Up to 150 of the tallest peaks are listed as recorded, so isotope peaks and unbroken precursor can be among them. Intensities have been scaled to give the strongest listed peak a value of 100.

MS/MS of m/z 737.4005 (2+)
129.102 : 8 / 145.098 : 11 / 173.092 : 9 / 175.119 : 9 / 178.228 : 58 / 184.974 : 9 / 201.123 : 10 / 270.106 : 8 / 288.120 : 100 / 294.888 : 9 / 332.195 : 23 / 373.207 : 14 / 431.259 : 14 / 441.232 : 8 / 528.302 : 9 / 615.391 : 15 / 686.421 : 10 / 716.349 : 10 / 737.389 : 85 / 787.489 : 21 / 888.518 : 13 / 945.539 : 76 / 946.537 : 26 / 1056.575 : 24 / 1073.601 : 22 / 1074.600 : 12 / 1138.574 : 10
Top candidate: TADLQGTTAALVGQK [high, 99%]
Calculated mass: 1472.7835 Da | Source protein: Uncharacterized protein (I4F81_000752, A0ACC3BJI2) | Residues: 266-280 | Observed mass: 1472.786 Da | Order not fixed by the main ion series: T1-A2, A10-L11, G13-K15
Ions assigned: 332.195 -> y3+, 431.259 -> y4+, 615.391 -> y6+, 686.421 -> y7+, 888.518 -> y9+, 945.539 -> y10+, 1073.601 -> y11+, 173.092 -> b2+, 288.120 -> b3+, 129.102 -> y1-H2O+, 1056.575 -> y11-NH3+, 528.302 -> y11-H2O++, 270.106 -> b3-H2O+, 145.098 -> a2+, 946.537 -> y10+ iso1, 1074.600 -> y11+ iso1

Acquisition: The biological source of the sample is Pyropia haitanensis. Experimental condition: material: thalli; treatment: hydrated (control). Digested with trypsin. Setup: Orbitrap Fusion Lumos, HCD.